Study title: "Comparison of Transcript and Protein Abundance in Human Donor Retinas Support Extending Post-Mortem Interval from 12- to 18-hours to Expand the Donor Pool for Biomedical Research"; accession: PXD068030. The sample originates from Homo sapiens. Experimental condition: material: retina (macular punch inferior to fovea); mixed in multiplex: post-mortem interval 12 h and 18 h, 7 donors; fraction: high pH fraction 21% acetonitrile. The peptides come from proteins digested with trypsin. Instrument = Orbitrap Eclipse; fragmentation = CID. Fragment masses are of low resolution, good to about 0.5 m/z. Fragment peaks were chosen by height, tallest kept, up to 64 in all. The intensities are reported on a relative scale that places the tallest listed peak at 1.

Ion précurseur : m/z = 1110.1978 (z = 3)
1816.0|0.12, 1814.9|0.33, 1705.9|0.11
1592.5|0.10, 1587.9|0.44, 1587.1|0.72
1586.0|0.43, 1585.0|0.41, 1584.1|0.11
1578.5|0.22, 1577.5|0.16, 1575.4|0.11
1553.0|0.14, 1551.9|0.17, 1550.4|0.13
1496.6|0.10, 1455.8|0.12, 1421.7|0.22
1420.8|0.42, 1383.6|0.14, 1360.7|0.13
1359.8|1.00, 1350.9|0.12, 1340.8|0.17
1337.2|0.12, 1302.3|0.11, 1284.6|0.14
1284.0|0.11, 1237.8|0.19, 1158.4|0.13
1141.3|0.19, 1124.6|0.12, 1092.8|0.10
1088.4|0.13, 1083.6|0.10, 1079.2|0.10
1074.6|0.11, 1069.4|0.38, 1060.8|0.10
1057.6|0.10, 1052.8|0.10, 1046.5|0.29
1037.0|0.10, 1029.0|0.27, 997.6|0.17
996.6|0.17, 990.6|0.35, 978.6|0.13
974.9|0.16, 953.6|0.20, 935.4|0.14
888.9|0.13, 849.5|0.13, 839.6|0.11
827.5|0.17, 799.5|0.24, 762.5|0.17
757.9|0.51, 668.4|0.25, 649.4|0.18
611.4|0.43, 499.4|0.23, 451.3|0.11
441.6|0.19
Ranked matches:
1. [TMTpro]-NTEISFQLGEEFDETTADDRN[Deamidated]C[Carbamidomethyl]K[TMTpro] (prob. 99%)
PTMs: a TMTpro tag on the N-terminus, deamidation on N21, carbamidomethylation on C22 and a TMTpro tag on K23 | Elemental formula: C128[13C]14H220N32[15N]4O53S | Backbone bonds with an ion: 15 of 22 | Protein: Fatty acid-binding protein, brain (FABP7, O15540) | Protein positions: 60-82 | Species: Homo sapiens
Labelled peaks: 451.3 [y(1)+]; 499.4 [y(5)++]; 611.4 [y(2)+]; 649.4 [b(3)+]; 757.9 [y(10)++]; 762.5 [b(4)+]; 827.5 [y(18)+++]; 849.5 [b(5)+]; 888.9 [y(12)++]; 953.6 [y(13)++]; 978.6 [b(6)-H2O+]; 996.6 [b(6)+]; 997.6 [y(5)+]; 1046.5 [y(15)++]; 1124.6 [b(7)+]; 1237.8 [b(8)+]; 1284.0 [y(19)++]; 1284.6 [y(8)+]; 1302.3 [b(20)++]; 1340.8 [y(20)++]; 1350.9 [b(21)-H2O++]; 1359.8 [b(21)++]; 1455.8 [y(22)++]; 1814.9 [b(13)+]; 1816.0 [b(13)+ M+1]